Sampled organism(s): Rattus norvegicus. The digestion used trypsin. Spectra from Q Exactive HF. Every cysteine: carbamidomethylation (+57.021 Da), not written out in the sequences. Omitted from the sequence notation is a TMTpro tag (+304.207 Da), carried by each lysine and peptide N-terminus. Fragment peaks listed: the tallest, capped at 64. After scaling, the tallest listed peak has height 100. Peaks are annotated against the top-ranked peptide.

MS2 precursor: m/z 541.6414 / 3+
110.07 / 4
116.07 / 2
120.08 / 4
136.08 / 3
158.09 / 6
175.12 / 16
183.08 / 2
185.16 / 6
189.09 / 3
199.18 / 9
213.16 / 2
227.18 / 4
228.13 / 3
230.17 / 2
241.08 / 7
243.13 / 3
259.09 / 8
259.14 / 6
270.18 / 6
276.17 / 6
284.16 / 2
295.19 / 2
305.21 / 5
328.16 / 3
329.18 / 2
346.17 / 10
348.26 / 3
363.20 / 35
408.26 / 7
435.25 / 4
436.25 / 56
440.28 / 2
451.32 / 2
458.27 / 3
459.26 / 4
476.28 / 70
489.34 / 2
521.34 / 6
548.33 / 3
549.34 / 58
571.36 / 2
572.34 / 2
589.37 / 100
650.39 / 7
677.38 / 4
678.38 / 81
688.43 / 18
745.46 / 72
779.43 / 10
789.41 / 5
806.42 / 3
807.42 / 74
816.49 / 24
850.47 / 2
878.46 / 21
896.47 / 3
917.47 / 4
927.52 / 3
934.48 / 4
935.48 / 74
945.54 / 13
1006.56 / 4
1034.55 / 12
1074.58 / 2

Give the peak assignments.
y1 175.12, y2 276.17, y3 363.20, y4 476.28, y5 589.37, y5^2 295.19, y6 688.43, y7 745.46, y8 816.49, y9 945.54, y10 1074.58, b1 436.25, b2 549.34, b3 678.38, b4 807.42, b5 878.46, b6 935.48, b7 1034.55, y1-NH3 158.09, y2-NH3 259.14, y3-NH3 346.17, y4-H2O 458.27, y4-NH3 459.26, y5-H2O 571.36, y5-NH3 572.34, y9-H2O 927.52, b4-H2O 789.41, b6-H2O 917.47, a1 408.26, a2 521.34, a3 650.39, a4 779.43, a5 850.47, a7 1006.56, internal VI-CO 185.16, internal ST 189.09, internal II-CO 199.18, internal VI 213.16, internal II 227.18, internal AGV 228.13, internal EE-H2O 241.08, internal IE 243.13, internal EE 259.09, internal GVI 270.18, tag ion 305.21

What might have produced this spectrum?
MIEEAGVIISTR
Match confidence: very high, 99%

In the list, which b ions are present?
b1, b2, b3, b4, b5, b6 and b7.

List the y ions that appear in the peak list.
y1, y2, y3, y4, y5, y6, y7, y8, y9 and y10.

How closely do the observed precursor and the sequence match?
The calculated m/z comes out at 541.6417, for an error of -0.6 ppm.